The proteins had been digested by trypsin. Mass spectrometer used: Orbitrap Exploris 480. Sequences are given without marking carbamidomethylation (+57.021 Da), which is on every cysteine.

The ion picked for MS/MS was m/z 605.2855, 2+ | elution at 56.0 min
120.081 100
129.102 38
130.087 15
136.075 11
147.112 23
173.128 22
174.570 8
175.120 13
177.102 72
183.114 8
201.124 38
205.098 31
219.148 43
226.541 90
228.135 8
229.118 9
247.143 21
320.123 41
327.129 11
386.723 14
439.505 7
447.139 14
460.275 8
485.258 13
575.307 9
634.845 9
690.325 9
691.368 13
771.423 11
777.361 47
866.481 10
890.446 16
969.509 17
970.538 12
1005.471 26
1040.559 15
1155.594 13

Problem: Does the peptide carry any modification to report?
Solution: No modification to report.

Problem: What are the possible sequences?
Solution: GFDISDDELAK
Confidence in the match: confident

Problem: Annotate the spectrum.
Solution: 120.081 = Imm-F, 129.102 = y1-H2O, 130.087 = y1-NH3, 147.112 = y1, 177.102 = a2, 201.124 = y2-NH3, 205.098 = b2, 229.118 = int(DI), 320.123 = b3, 460.275 = y4, 575.307 = y5, 690.325 = y6, 777.361 = y7, 890.446 = y8, 1005.471 = y9